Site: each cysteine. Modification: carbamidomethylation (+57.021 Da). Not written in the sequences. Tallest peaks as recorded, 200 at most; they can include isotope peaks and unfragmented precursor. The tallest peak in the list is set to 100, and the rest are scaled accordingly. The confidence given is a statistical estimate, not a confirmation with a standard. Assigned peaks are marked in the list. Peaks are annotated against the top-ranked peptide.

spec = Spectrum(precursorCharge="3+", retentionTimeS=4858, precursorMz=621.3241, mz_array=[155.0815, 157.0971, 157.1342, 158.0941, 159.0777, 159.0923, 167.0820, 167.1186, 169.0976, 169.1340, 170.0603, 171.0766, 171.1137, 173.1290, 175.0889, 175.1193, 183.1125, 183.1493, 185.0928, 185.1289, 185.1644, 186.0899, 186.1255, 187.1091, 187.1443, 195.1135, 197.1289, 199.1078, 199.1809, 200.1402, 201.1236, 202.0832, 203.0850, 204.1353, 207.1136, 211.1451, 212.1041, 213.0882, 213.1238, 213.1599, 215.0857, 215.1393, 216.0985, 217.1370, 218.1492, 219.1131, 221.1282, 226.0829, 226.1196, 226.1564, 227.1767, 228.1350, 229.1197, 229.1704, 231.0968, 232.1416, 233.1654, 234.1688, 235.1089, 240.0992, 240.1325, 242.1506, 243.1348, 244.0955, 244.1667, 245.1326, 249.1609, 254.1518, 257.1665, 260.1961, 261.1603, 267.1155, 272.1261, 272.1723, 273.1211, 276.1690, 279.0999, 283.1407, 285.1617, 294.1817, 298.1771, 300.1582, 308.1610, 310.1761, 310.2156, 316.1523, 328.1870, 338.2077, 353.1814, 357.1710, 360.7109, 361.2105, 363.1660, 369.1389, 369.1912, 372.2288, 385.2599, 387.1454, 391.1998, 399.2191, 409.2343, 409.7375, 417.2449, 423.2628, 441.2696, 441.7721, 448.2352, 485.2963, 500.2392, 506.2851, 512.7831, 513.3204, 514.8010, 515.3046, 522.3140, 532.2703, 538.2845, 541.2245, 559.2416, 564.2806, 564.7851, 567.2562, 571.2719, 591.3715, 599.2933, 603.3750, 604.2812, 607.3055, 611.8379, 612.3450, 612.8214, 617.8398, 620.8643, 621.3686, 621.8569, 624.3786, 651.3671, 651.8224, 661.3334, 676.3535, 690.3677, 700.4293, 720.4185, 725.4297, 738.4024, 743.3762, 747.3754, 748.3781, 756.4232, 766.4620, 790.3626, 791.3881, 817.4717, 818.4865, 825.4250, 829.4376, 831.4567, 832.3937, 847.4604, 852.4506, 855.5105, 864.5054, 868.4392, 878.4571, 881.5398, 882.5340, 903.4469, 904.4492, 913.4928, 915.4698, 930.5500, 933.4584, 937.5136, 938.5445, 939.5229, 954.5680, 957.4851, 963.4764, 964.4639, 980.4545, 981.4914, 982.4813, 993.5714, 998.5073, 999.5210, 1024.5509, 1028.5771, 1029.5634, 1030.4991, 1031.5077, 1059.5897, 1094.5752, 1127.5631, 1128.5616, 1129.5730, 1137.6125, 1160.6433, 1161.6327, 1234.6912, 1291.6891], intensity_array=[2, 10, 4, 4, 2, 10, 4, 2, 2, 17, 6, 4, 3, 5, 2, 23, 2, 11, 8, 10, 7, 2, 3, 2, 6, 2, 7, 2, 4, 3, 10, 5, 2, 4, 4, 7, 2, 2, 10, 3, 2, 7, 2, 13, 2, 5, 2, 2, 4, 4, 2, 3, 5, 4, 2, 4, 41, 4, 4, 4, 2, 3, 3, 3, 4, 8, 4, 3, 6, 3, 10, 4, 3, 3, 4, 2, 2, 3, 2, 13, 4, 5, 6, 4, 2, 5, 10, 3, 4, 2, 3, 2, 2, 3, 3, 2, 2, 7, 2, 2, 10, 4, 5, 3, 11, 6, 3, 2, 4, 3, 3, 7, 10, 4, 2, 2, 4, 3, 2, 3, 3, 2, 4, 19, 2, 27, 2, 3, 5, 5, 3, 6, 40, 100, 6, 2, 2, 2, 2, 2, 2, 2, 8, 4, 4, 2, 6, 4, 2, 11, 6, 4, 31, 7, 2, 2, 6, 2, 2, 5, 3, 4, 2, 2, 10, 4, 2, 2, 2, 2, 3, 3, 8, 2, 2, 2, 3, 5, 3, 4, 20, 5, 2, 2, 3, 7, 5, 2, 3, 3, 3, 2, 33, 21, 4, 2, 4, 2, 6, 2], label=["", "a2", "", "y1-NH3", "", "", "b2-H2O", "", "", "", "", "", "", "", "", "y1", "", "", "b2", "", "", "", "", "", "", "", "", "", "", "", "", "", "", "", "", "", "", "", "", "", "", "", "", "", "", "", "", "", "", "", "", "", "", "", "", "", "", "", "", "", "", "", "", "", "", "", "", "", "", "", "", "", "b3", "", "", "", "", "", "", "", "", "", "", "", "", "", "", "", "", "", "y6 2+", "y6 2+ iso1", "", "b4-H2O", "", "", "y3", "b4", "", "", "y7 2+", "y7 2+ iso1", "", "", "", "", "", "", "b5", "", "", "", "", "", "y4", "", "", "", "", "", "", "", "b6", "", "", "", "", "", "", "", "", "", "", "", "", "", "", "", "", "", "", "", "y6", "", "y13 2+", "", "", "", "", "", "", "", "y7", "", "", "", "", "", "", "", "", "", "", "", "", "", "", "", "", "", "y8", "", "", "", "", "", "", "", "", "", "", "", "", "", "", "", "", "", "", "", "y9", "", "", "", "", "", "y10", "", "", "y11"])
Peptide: (+42.01)-AASDIAMTELPPTHPIR
ID confidence: 0.85
Modified residues: acetylation on the N-terminus | Calculated mass: 1860.9404 Da | Error: +5.4 ppm | Share of listed intensity explained: 13% | Backbone bonds with an ion: 13 of 16 | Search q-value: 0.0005 | Organism: Bombyx mori | Residues the ladder does not order: A1-A2, P12-T13, P15-I16

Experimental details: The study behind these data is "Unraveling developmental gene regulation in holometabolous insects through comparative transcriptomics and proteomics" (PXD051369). The sample was sourced from Bombyx mori. Experimental condition: material: whole animal; time: pupa, day 3 post-pupation; stage: pupa. The sample was digested using trypsin. Fragmentation by HCD; spectra measured on Orbitrap Exploris 480.